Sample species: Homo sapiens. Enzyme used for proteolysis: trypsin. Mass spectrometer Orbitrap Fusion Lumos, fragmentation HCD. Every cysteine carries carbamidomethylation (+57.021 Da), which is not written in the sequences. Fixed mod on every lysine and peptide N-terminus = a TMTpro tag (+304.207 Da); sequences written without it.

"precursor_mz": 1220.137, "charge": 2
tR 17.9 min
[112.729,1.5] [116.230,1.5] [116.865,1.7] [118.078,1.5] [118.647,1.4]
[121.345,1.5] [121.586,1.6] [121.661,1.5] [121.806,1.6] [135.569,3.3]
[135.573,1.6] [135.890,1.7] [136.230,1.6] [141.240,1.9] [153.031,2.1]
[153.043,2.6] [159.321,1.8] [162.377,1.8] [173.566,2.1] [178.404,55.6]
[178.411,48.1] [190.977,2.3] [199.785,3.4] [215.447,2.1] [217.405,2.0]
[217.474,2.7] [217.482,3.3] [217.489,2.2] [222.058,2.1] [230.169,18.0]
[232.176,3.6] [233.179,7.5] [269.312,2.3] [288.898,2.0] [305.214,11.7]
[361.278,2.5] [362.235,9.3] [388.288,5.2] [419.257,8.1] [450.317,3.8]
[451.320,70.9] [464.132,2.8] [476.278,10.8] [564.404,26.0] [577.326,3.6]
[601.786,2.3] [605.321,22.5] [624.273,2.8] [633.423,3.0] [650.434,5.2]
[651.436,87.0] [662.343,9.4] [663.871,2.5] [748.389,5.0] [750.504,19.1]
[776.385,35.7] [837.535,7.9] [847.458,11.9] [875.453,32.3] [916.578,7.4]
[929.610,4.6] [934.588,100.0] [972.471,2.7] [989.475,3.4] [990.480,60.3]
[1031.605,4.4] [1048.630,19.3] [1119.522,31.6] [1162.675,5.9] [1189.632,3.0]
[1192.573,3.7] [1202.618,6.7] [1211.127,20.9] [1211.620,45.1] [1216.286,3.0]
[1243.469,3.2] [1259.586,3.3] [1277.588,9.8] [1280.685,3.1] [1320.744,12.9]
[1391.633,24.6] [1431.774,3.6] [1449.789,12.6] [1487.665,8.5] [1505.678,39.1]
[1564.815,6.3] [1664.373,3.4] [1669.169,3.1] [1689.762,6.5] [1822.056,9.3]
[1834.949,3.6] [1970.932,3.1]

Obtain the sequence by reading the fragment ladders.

Since the precursor at m/z 1220.137 has charge 2+, its neutral mass is 2438.259 Da.

y ladder as read from the C-terminus, with water plus a proton (19.018) as the base:
y1 451.320: +432.302 = K(+304.21)
y2 564.404: +113.084 = L/I
y3 651.436: +87.032 = S
y4 750.504: +99.068 = V
y5 837.535: +87.031 = S
y6 934.588: +97.053 = P
y7 1048.630: +114.042 = N
y8 1162.675: +114.045 = N
y10 1320.744: +158.069 = a gap consistent with A + S, or G + T
y11 1449.789: +129.045 = E
y12 1564.815: +115.026 = D
y? 1834.949: +270.134 = a gap consistent with N + R
Subtracting the last y ion from MH+: 604.32 = a gap consistent with H + Y, or N + W, after taking off the terminal +304.21

From the N-terminus, the b series, with one proton (1.007) as its origin:
b1 362.235: +361.228 = G with the terminal +304.21
b2 419.257: +57.022 = G
b3 476.278: +57.021 = G
b4 605.321: +129.043 = E
b5 662.343: +57.022 = G
b6 776.385: +114.042 = N
b7 875.453: +99.068 = V
b8 990.480: +115.027 = D
b9 1119.522: +129.042 = E
b11 1277.588: +158.066 = a gap consistent with A + S, or G + T
b12 1391.633: +114.045 = N
b13 1505.678: +114.045 = N
b15 1689.762: +184.084 = a gap consistent with P + S

These steps get as far as GGGEGNVDE<158.066>NNPSVSLK, leaving the gaps open. L is written for L/I.

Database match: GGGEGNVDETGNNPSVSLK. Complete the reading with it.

158.066: TG, 158.069 by calculation
The peptide's calculated mass is 2438.253 Da.

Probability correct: 99%
Ions assigned:
tag ion: 305.21
b1: 362.24
b2: 419.26
y1: 451.32
b3: 476.28
y2: 564.40
a4: 577.33
b4: 605.32
y3-H2O: 633.42
y3: 651.44
b5: 662.34
a6: 748.39
y4: 750.50
b6: 776.39
y5: 837.54
a7: 847.46
b7: 875.45
y6-H2O: 916.58
y6: 934.59
b8-H2O: 972.47
b8: 990.48
y7-NH3: 1031.61
y7: 1048.63
b9: 1119.52
y8: 1162.68
p-H2O^2+: 1211.13
p-NH3^2+: 1211.62
b11-H2O: 1259.59
b11: 1277.59
y10: 1320.74
b12: 1391.63
y11-H2O: 1431.77
y11: 1449.79
b13-H2O: 1487.67
b13: 1505.68
y12: 1564.82
b15: 1689.76
y15: 1834.95
b18-H2O: 1970.93